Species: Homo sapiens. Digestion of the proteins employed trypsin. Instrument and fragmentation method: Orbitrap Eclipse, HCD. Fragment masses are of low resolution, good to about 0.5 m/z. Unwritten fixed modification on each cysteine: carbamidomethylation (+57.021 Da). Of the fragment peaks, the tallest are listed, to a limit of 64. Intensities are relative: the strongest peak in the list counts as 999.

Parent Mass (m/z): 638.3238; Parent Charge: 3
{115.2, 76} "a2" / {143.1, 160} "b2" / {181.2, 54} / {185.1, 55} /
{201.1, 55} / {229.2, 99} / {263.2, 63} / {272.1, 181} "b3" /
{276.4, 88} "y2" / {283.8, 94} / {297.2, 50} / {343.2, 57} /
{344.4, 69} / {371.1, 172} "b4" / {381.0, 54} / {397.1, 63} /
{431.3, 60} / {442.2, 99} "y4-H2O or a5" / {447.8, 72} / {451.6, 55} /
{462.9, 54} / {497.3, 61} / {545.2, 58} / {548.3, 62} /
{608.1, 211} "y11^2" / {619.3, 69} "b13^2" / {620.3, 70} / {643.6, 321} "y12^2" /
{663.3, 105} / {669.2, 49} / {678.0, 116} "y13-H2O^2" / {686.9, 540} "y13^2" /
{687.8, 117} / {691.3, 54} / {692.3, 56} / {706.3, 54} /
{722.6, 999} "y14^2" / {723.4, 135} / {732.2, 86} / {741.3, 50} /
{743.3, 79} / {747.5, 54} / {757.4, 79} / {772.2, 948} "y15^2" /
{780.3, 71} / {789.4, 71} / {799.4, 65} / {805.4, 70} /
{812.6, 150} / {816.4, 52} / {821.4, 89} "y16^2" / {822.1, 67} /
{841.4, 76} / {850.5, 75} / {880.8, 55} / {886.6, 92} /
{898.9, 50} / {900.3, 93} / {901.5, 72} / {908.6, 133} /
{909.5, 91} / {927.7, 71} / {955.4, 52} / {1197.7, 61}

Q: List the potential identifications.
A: AAEVVASAMRPGPESPSTR
Confidence in the match: confident, 99%

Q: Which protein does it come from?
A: Isoform 2 of AP-4 complex accessory subunit Tepsin (TEPSIN, Q96N21-2), residues 37 to 55.

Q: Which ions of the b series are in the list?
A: b2, b3, b4 and b13.